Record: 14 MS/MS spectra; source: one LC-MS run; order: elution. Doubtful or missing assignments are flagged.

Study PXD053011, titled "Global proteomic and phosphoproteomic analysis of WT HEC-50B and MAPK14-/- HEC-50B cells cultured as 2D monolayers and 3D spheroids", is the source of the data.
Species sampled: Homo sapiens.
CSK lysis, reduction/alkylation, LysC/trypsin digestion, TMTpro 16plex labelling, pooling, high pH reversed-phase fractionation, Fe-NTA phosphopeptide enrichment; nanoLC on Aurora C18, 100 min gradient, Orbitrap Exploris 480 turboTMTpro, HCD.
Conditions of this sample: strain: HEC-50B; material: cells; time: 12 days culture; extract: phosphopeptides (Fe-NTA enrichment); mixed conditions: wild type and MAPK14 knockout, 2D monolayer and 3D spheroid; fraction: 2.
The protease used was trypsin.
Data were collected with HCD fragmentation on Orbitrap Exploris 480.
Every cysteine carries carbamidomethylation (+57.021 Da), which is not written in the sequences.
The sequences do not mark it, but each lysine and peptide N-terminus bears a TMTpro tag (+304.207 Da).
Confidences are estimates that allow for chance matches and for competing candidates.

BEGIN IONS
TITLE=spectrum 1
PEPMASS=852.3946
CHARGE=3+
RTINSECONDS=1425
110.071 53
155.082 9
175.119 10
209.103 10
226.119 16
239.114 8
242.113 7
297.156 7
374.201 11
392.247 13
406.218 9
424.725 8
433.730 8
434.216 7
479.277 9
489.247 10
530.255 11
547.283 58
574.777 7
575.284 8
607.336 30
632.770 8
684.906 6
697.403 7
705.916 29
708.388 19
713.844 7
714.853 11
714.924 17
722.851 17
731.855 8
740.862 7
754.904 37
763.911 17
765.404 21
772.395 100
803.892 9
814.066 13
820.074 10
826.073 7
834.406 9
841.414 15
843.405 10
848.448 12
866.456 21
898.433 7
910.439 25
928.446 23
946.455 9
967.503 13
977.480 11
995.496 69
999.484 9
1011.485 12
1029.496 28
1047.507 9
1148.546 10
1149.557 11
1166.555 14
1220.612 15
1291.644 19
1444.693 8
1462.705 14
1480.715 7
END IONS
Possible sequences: {"SSQTGTEPGAAHTSS(ph)PQPSTSR": "95%"}
Modified residues: phosphorylation on S15
Molecular formula: C94[13C]7H165N30[15N]2O43P
Monoisotopic mass: 2554.1621 Da
Protein's organism: Homo sapiens
Ion assignments: imm. H = 110.07, PG internal = 155.08, y1 = 175.12, AH internal = 209.10, PQ internal = 226.12, HT internal = 239.11, PGAA internal = 297.16, b1 = 392.25, PGAAH internal = 434.22, b2 = 479.28, y5-NH3 = 530.26, y5 = 547.28, b3 = 607.34, y11++ = 632.77, b4 = 708.39, b12++ = 714.85, y15-H3PO4++ = 731.86, b5 = 765.40, y7 = 772.40, y8-H3PO4 = 841.41, b15-H3PO4++ = 843.41, b6-H2O = 848.45, b6 = 866.46, y9-H3PO4 = 928.45, a7 = 967.50, b7-H2O = 977.48, b7 = 995.50, y10-H3PO4 = 1029.50, y11-H3PO4 = 1166.56, b10 = 1220.61, b11 = 1291.64, y15-H3PO4 = 1462.71

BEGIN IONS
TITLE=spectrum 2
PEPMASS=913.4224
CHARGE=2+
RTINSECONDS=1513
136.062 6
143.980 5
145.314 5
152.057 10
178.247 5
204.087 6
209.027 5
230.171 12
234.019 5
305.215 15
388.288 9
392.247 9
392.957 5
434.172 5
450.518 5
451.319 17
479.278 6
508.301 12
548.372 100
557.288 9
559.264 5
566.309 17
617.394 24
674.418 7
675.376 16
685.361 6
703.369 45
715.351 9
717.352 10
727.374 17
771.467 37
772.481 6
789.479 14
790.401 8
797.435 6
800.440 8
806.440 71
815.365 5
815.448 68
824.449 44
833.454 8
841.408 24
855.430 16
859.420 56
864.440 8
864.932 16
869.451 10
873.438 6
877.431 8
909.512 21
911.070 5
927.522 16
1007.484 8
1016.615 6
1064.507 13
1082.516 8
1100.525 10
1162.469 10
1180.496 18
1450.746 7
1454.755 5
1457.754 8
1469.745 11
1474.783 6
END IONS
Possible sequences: {"SSSHSS(ph)PGS(ph)PK": "99%"}
Modified residues: phosphorylation on S6 and phosphorylation on S9
Molecular formula: C58[13C]14H120N16[15N]4O30P2
Monoisotopic mass: 1824.8306 Da
Protein's organism: Homo sapiens
Ion assignments: cleaved tag = 305.22, b1 = 392.25, y1 = 451.32, b2 = 479.28, y2 = 548.37, b3 = 566.31, y3-H3PO4 = 617.39, y4-H3PO4 = 674.42, a4 = 675.38, b4-H2O = 685.36, b4 = 703.37, y5-H3PO4 = 771.47, b5 = 790.40, b6-H3PO4 = 859.42, parent-H3PO4++ = 864.44, y5 = 869.45, b9-H3PO4 = 1180.50

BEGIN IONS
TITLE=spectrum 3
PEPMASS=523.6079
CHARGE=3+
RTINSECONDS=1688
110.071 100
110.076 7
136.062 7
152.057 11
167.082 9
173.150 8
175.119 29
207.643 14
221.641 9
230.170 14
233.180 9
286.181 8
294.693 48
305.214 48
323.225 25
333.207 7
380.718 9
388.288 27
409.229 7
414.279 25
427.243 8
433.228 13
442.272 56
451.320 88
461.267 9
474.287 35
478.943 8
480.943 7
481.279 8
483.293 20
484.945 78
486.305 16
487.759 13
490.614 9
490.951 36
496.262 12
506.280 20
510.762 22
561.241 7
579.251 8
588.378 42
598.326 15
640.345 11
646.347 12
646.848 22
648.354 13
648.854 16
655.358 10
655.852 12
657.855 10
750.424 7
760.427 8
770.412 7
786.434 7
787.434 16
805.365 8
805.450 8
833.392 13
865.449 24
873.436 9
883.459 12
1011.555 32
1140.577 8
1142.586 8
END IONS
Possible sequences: {"HS(ph)SLGDHK": "60%", "HSS(ph)LGDHK": "40%"}
The peaks do not settle the modification site.
Protein's organism: Homo sapiens
Ion assignments (best match): imm. H = 110.07, b1++ = 221.64, y2-NH3++ = 286.18, y2++ = 294.69, cleaved tag = 305.21, y4++ = 380.72, a1 = 414.28, b1 = 442.27, y1 = 451.32, parent-H3PO4+++ = 490.95, b7-H3PO4++ = 510.76, y2 = 588.38, b3-H3PO4 = 598.33, y4 = 760.43, b6-H3PO4 = 883.46

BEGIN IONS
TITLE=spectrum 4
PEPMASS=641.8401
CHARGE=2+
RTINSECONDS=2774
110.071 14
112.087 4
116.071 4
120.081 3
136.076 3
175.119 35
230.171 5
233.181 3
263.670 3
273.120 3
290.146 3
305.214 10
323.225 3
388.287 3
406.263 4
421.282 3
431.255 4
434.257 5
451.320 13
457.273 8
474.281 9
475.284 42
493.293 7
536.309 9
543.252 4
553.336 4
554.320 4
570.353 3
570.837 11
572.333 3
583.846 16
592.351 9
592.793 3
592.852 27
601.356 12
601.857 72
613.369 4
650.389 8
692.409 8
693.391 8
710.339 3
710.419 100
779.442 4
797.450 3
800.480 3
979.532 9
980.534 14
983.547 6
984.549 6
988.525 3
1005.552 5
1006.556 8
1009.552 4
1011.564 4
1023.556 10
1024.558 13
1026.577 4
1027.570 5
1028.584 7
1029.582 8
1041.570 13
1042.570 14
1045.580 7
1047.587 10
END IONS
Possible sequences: {"TS(ph)PPLLDR": "95%"}
Modified residues: phosphorylation on S2
Molecular formula: C47[13C]7H93N12[15N]2O19P
Monoisotopic mass: 1281.6655 Da
Protein's organism: Homo sapiens
Ion assignments: imm. R-NH3 = 112.09, y1 = 175.12, y2-NH3 = 273.12, y2 = 290.15, cleaved tag = 305.21, b1 = 406.26, PPLL internal = 421.28, b2-H3PO4 = 475.28, PPLLD internal = 536.31, b3-H3PO4 = 572.33, parent-H3PO4++ = 592.85, y5 = 613.37, y6-H2O = 692.41, y6-NH3 = 693.39, y6 = 710.42, y7-H3PO4 = 779.44

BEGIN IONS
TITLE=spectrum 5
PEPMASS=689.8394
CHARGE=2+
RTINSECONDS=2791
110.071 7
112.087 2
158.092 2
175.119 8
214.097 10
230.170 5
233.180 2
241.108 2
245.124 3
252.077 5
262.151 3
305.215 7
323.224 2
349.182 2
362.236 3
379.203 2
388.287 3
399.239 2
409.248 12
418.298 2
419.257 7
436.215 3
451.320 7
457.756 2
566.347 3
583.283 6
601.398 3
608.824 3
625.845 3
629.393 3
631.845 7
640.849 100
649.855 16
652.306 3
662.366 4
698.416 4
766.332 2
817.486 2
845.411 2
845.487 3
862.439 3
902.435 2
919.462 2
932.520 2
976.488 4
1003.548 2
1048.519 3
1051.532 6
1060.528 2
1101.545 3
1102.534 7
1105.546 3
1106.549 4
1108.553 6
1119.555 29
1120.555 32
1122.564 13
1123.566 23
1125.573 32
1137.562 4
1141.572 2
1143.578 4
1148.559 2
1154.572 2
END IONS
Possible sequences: {"GGPIS(ph)FSSSR": "99%"}
Modified residues: phosphorylation on S5
Molecular formula: C50[13C]7H93N14[15N]2O21P
Monoisotopic mass: 1377.6614 Da
Protein's organism: Homo sapiens
Ion assignments: imm. R-NH3 = 112.09, y1-NH3 = 158.09, y1 = 175.12, y2-NH3 = 245.12, y2 = 262.15, cleaved tag = 305.22, y3 = 349.18, b1 = 362.24, b2 = 419.26, y4 = 436.22, y5 = 583.28, a4 = 601.40, b4 = 629.39, parent-H3PO4++ = 640.85, y6-H3PO4 = 652.31, b5-H3PO4 = 698.42, b6-H3PO4 = 845.49, y8-H3PO4 = 862.44, y9-H3PO4 = 919.46, b7-H3PO4 = 932.52

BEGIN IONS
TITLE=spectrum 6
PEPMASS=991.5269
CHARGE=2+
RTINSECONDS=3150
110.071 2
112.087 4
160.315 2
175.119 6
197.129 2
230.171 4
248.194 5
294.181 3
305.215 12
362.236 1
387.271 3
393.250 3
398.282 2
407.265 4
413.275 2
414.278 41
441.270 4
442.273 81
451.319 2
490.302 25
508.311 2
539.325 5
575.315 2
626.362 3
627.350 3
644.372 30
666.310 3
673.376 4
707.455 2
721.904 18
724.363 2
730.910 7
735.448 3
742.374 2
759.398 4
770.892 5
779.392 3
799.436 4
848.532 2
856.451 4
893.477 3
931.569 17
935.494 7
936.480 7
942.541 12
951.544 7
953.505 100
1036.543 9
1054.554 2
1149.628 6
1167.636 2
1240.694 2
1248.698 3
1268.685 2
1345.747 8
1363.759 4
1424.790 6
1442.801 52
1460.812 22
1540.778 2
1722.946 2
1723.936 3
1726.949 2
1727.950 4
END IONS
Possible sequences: {"HPPVLT(ph)PPDQEVIR": "99%"}
Modified residues: phosphorylation on T6
Molecular formula: C80[13C]7H142N21[15N]2O27P
Monoisotopic mass: 1981.0359 Da
Protein's organism: Homo sapiens
Ion assignments: imm. H = 110.07, imm. R-NH3 = 112.09, y1 = 175.12, PV internal = 197.13, PPV internal = 294.18, cleaved tag = 305.22, y3 = 387.27, PPVL internal = 407.27, a1 = 414.28, b1 = 442.27, b2 = 539.33, y10-H3PO4++ = 575.32, y5-H2O = 626.36, y5-NH3 = 627.35, y5 = 644.37, PPDQEV internal = 666.31, y12-H3PO4++ = 673.38, a4 = 707.46, y13-H3PO4++ = 721.90, b4 = 735.45, y6-NH3 = 742.37, y6 = 759.40, y13++ = 770.89, b5 = 848.53, y7 = 856.45, b6-H3PO4 = 931.57, y8-H2O = 935.49, y8-NH3 = 936.48, parent-H3PO4++ = 942.54, y8 = 953.51, y9-H3PO4 = 1036.54, y10-H3PO4 = 1149.63, b9-H3PO4 = 1240.69, y11-H3PO4 = 1248.70, y12-H3PO4 = 1345.75, y13-H3PO4 = 1442.80, y13 = 1540.78

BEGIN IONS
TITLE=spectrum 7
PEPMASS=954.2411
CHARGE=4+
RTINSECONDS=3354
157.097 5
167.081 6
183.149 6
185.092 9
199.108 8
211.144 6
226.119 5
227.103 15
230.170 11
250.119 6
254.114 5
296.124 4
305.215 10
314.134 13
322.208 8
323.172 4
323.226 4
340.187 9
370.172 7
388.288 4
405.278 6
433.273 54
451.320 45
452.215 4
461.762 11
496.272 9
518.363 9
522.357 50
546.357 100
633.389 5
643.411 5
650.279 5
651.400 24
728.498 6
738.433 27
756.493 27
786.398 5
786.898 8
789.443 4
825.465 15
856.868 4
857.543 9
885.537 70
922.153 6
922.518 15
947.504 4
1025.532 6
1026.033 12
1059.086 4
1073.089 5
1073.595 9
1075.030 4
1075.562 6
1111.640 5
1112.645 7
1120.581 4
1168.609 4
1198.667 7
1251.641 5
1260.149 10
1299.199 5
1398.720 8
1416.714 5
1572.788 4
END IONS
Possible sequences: {"QLPLEPESPSGQVGPRPAPPQEES(ph)PSSEAK": "90%"}
Modified residues: phosphorylation on S24
Molecular formula: C150[13C]14H264N39[15N]4O58P
Monoisotopic mass: 3812.9119 Da
Protein's organism: Homo sapiens
Ion assignments: VG internal = 157.10, SP-H2O internal = 167.08, LP-CO internal = 183.15, SP internal = 185.09, EP-CO internal = 199.11, LP internal = 211.14, PQ internal = 226.12, EP internal = 227.10, PES-H2O internal = 296.12, cleaved tag = 305.22, PES internal = 314.13, PPQ internal = 323.17, PLE internal = 340.19, PSGQ internal = 370.17, a1 = 405.28, b1 = 433.27, y1 = 451.32, PPQE internal = 452.22, y6++ = 461.76, y7-H3PO4++ = 496.27, a2 = 518.36, y2 = 522.36, b2 = 546.36, y3-H2O = 633.39, b3 = 643.41, y3 = 651.40, a4 = 728.50, y4 = 738.43, b4 = 756.49, y12-H3PO4++ = 786.40, y12-H3PO4++ 13C = 786.90, y5 = 825.47, a5 = 857.54, b5 = 885.54, y6 = 922.52, y17-H3PO4++ = 1025.53, y17-H3PO4++ 13C = 1026.03, b18++ = 1073.09, b18++ 13C = 1073.60, b7 = 1111.64, y8-H3PO4 = 1120.58, b8 = 1198.67

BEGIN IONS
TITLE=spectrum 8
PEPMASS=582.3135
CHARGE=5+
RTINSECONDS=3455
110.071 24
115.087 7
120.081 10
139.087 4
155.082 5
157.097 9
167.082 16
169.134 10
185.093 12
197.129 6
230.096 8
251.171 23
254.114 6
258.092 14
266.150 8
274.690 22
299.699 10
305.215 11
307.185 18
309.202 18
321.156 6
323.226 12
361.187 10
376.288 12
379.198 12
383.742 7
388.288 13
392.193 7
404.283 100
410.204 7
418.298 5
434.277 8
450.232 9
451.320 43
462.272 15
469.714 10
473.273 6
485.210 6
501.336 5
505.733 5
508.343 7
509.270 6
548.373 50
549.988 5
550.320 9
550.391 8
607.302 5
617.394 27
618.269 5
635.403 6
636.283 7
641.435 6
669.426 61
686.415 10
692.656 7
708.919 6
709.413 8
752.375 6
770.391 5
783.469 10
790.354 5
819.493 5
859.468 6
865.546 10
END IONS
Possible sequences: {"VPPAPVPCPPPS(ph)PGPSAVPSSPK": "40%", "VPPAPVPCPPPSPGPSAVPSS(ph)PK": "40%", "VPPAPVPCPPPSPGPS(ph)AVPSSPK": "10%"}
The peaks do not settle the modification site.
Protein's organism: Homo sapiens
Ion assignments (best match): PG internal = 155.08, PS-CO internal = 157.10, PS-H2O internal = 167.08, PV-CO internal = 169.13, PS internal = 185.09, PV internal = 197.13, PC-CO internal = 230.10, PC internal = 258.09, PPA internal = 266.15, y2++ = 274.69, cleaved tag = 305.22, y3-H2O++ = 309.20, a1 = 376.29, b1 = 404.28, PGPSA internal = 410.20, y1 = 451.32, PPAPV internal = 462.27, b2 = 501.34, PGPSAV internal = 509.27, y2 = 548.37, y3-H2O = 617.39, y3 = 635.40, a4 = 641.44, b4 = 669.43, y5 = 819.49, b6 = 865.55

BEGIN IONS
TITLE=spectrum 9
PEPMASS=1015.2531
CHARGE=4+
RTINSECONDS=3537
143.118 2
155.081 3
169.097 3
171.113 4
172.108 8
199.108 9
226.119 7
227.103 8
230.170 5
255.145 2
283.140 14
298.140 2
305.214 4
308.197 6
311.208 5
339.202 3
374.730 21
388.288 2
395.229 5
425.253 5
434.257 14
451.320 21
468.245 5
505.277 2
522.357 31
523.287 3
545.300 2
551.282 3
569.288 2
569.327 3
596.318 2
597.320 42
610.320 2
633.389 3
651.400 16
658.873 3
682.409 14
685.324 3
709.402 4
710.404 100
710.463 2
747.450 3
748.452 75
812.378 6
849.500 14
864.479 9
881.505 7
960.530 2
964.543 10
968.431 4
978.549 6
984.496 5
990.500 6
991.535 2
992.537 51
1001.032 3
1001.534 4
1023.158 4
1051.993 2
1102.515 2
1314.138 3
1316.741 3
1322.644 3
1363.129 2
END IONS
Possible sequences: {"EYIPGQPPLSQSSDSS(ph)PTRNSEPAGLETPEAK": "40%", "EYIPGQPPLS(ph)QSSDSSPTRNSEPAGLETPEAK": "10%", "EYIPGQPPLSQSS(ph)DSSPTRNSEPAGLETPEAK": "10%", "EYIPGQPPLSQS(ph)SDSSPTRNSEPAGLETPEAK": "10%"}
The peaks do not settle the modification site.
Ion assignments (best match): GL-CO internal = 143.12, PG internal = 155.08, PA internal = 169.10, GL internal = 171.11, PT internal = 199.11, QP internal = 226.12, EP internal = 227.10, PGQ internal = 283.14, EPA internal = 298.14, cleaved tag = 305.21, PPL internal = 308.20, PAGL internal = 339.20, y4++ = 374.73, PPLS internal = 395.23, y5++ = 425.25, b1 = 434.26, y1 = 451.32, PAGLE internal = 468.25, y2 = 522.36, PPLSQ internal = 523.29, a2 = 569.33, b2 = 597.32, PPLSQS internal = 610.32, y3-H2O = 633.39, y3 = 651.40, y10++ = 658.87, a3 = 682.41, PTRNSE internal = 685.32, b3 = 710.40, y4 = 748.45, y5 = 849.50, b5 = 864.48, y6-H2O = 960.53, a6 = 964.54, y6 = 978.55, b6 = 992.54, y16++ = 1001.03, y16++ 13C = 1001.53, y10 = 1316.74, b22-H3PO4++ = 1322.64, b22-NH3++ = 1363.13

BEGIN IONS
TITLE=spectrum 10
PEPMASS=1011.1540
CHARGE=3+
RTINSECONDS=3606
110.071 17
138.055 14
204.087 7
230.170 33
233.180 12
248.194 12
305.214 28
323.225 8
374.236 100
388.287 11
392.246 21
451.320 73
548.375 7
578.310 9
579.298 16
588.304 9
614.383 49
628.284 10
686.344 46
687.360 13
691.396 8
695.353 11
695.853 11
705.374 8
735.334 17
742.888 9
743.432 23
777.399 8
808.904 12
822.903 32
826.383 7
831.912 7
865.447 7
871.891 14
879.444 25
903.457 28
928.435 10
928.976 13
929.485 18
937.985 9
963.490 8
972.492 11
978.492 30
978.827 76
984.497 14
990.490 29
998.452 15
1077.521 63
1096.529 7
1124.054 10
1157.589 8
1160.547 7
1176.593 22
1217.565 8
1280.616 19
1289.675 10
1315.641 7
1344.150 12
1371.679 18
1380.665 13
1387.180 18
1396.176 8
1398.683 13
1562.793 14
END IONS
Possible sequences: {"S(ph)PSEARQDVDLCLVSSCEYK": "85%", "SPS(ph)EARQDVDLCLVSSCEYK": "15%"}
The peaks do not settle the modification site.
Modified residues: phosphorylation on S1
Molecular formula: C112[13C]14H206N29[15N]4O46PS2
Monoisotopic mass: 3030.4325 Da
Protein's organism: Homo sapiens
Ion assignments (best match): cleaved tag = 305.21, y1 = 451.32, b8-H3PO4++ = 579.30, y2 = 614.38, b8++ = 628.28, b10-H3PO4++ = 686.34, b4-H3PO4 = 687.36, b10++ = 735.33, b11-H3PO4++ = 742.89, y3 = 743.43, b12-H3PO4++ = 822.90, b12++ = 871.89, b13-H3PO4++ = 879.44, y4 = 903.46, b13++ = 928.44, b14-H3PO4++ = 928.98, b14-H3PO4++ 13C = 929.49, parent-H3PO4+++ = 978.49, parent-H3PO4+++ 13C = 978.83, y5 = 990.49, y6 = 1077.52, y16++ = 1124.05, b8-H3PO4 = 1157.59, b18-H3PO4++ = 1160.55, y7 = 1176.59, y19++ = 1280.62, y8 = 1289.68, b10-H3PO4 = 1371.68, y10 = 1562.79

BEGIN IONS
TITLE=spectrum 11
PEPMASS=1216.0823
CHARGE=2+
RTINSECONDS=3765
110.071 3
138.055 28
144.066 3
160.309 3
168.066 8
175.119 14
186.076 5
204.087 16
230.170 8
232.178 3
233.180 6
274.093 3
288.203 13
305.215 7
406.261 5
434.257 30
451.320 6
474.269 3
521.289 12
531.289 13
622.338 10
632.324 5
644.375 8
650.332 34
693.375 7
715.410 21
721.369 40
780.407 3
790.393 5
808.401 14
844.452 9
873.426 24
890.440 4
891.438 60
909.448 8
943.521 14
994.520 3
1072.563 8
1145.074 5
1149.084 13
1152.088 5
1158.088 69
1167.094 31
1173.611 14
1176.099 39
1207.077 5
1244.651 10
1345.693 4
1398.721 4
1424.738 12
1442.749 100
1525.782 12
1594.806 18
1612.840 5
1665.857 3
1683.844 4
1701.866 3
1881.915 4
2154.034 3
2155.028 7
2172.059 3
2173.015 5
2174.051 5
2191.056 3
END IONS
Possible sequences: {"ESEAST(ph)PTATEVEALGGELR": "98%"}
Modified residues: phosphorylation on T6
Molecular formula: C92[13C]7H165N24[15N]2O42P
Monoisotopic mass: 2430.1488 Da
Protein's organism: Homo sapiens
Ion assignments: y1 = 175.12, y2 = 288.20, cleaved tag = 305.22, a1 = 406.26, b1 = 434.26, y4 = 474.27, b2 = 521.29, y5 = 531.29, a3 = 622.34, b3-H2O = 632.32, y6 = 644.38, b3 = 650.33, a4 = 693.38, y7 = 715.41, b4 = 721.37, a5 = 780.41, b5-H2O = 790.39, b5 = 808.40, y8 = 844.45, b6-H3PO4 = 891.44, y9 = 943.52, y10 = 1072.56, parent-H3PO4++ = 1167.09, y11 = 1173.61, parent-H2O++ = 1207.08, y12 = 1244.65, y13 = 1345.69, y14-H2O = 1424.74, y14 = 1442.75, y15-H3PO4 = 1525.78, y17-H3PO4 = 1683.84

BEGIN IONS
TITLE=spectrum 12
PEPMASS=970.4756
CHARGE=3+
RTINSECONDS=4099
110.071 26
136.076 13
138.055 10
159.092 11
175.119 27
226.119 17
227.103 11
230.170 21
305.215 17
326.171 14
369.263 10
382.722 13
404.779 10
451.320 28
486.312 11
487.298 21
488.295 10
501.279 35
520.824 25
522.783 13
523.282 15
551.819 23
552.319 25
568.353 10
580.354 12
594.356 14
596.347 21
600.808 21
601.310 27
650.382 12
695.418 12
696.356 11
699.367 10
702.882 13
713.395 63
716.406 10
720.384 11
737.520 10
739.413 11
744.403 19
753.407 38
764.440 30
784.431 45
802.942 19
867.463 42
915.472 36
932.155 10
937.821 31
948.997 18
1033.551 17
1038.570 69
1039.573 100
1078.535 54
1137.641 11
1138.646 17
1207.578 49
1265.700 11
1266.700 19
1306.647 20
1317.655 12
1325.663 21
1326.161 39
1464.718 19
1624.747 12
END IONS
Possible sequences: {"KAYS(ph)FCGTVEYMAPEVVNR": "99%"}
Modified residues: phosphorylation on S4
Molecular formula: C114[13C]14H200N27[15N]4O39PS2
Monoisotopic mass: 2908.4150 Da
Ion assignments: imm. Y = 136.08, y1 = 175.12, PE internal = 227.10, cleaved tag = 305.22, PEV internal = 326.17, b1++ = 369.26, b2++ = 404.78, b3++ = 486.31, y4 = 487.30, b4-H3PO4++ = 520.82, b5-H3PO4++ = 594.36, b7-H3PO4++ = 702.88, y6 = 713.40, b1 = 737.52, b8-H3PO4++ = 753.41, y7 = 784.43, b9-H3PO4++ = 802.94, b10-H3PO4++ = 867.46, y8 = 915.47, parent-H3PO4+++ = 937.82, b11-H3PO4++ = 949.00, y9 = 1078.54, y10 = 1207.58, y11 = 1306.65, y13 = 1464.72, y14 = 1624.75

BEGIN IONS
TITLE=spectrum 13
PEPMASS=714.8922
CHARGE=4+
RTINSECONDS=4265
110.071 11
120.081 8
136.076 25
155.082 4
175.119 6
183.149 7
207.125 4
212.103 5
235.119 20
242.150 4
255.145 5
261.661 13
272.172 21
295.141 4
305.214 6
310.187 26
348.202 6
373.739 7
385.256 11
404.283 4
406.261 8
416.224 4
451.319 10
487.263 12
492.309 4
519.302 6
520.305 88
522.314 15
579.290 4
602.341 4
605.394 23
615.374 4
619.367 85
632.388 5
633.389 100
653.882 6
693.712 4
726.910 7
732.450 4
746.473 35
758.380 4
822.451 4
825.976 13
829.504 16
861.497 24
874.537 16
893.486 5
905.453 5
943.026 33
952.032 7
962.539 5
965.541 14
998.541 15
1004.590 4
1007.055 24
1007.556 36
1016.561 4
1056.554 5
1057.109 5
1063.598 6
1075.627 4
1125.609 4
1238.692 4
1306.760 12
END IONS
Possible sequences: {"TNILQYASTRPPTLS(ph)PIPHIPR": "90%", "TNILQYASTRPPT(ph)LSPIPHIPR": "10%"}
The peaks do not settle the modification site.
Modified residues: phosphorylation on S15
Molecular formula: C120[13C]7H208N33[15N]2O37P
Monoisotopic mass: 2855.5384 Da
Protein's organism: Homo sapiens
Ion assignments (best match): imm. H = 110.07, imm. Y = 136.08, y1 = 175.12, y5+++ = 207.13, PH internal = 235.12, LQ internal = 242.15, y2-NH3 = 255.15, y4++ = 261.66, y2 = 272.17, cleaved tag = 305.21, y5++ = 310.19, IPH internal = 348.20, y3 = 385.26, b1 = 406.26, ASTR internal = 416.22, a2 = 492.31, b2 = 520.31, y4 = 522.31, y5-NH3 = 602.34, a3 = 605.39, b3-H2O = 615.37, y5 = 619.37, b3 = 633.39, y12-H3PO4++ = 653.88, b10++ = 726.91, y6 = 732.45, b4 = 746.47, y15-H3PO4++ = 825.98, y7 = 829.50, y16-H3PO4++ = 861.50, b5 = 874.54, y17-H3PO4++ = 943.03, b15-H3PO4++ = 965.54, y18-H3PO4++ = 1007.06, y18-H3PO4++ 13C = 1007.56, y19-H3PO4++ = 1063.60, y12-H3PO4 = 1306.76

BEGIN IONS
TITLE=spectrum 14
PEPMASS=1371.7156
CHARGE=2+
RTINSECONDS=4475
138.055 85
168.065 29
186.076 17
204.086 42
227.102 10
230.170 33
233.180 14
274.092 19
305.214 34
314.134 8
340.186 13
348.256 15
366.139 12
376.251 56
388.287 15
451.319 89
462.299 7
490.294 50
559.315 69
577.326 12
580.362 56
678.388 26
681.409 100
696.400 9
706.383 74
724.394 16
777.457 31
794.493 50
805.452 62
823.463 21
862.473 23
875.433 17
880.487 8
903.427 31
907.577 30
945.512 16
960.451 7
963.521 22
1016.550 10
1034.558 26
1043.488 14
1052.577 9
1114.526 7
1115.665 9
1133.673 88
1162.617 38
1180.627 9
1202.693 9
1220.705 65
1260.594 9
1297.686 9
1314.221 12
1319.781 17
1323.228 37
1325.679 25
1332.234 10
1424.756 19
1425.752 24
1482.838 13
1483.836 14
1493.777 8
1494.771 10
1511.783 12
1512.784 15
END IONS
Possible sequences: {"ANS(ph)FVGTAQYVSPELLTEK": "99%"}
Modified residues: phosphorylation on S3
Molecular formula: C108[13C]14H195N24[15N]4O40P
Monoisotopic mass: 2741.4174 Da
Ion assignments: PE internal = 227.10, cleaved tag = 305.21, SPE internal = 314.13, PEL internal = 340.19, a1 = 348.26, b1 = 376.25, y1 = 451.32, a2 = 462.30, b2 = 490.29, b3-H3PO4 = 559.32, y2 = 580.36, y3 = 681.41, b4-H3PO4 = 706.38, y4 = 794.49, b5-H3PO4 = 805.45, b6-H3PO4 = 862.47, a5 = 875.43, b5 = 903.43, y5 = 907.58, b6 = 960.45, b7-H3PO4 = 963.52, b8-H3PO4 = 1034.56, b7-H2O = 1043.49, b8-H2O = 1114.53, y7-H2O = 1115.67, y7 = 1133.67, b9-H3PO4 = 1162.62, y8-H2O = 1202.69, y8 = 1220.71, b9 = 1260.59, y9 = 1319.78, b10-H3PO4 = 1325.68, b11-H3PO4 = 1424.76, b11-H3PO4 13C = 1425.75, y10 = 1482.84, y10 13C = 1483.84, b12-H3PO4 = 1511.78, b12-H3PO4 13C = 1512.78